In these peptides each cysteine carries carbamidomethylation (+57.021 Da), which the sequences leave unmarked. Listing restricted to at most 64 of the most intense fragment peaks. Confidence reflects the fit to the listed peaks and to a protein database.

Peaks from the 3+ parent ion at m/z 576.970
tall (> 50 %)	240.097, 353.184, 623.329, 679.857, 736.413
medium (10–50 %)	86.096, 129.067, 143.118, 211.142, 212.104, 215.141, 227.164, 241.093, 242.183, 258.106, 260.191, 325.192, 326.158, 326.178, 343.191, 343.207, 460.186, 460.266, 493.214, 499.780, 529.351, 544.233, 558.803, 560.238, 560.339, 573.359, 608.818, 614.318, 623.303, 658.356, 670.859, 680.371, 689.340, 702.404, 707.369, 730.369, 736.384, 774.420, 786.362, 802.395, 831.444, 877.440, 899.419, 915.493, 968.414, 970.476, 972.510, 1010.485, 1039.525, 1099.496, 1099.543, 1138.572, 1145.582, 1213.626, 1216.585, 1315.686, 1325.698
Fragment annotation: 573.359 = y5, 702.404 = y6 +E, 831.444 = y7 +E, 558.803 = y9(2+) +RE, 623.329 = y10(2+) +E, 679.857 = y11(2+) +L, 736.413 = y12(2+) +L, 258.106 = b2 +EQ, 1099.543 = y9-NH3, 614.318 = y10-H2O(2+), 670.859 = y11-H2O(2+), 240.097 = b2-H2O, 353.184 = b3-H2O, 1010.485 = b8-NH3, 343.191 = a3, 544.233 = int. EREE, 86.096 = immonium L/I
Candidate: EQLLEREEEIAELK
Probability correct: 0.99
Calculated monoisotopic mass: 1727.8941 Da; Backbone bonds with an ion: 7 of 13; Precursor neutral mass: 1727.888 Da

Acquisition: The sample was sourced from Homo sapiens. Protease for the digest: trypsin. Analysis was carried out on TripleTOF 5600.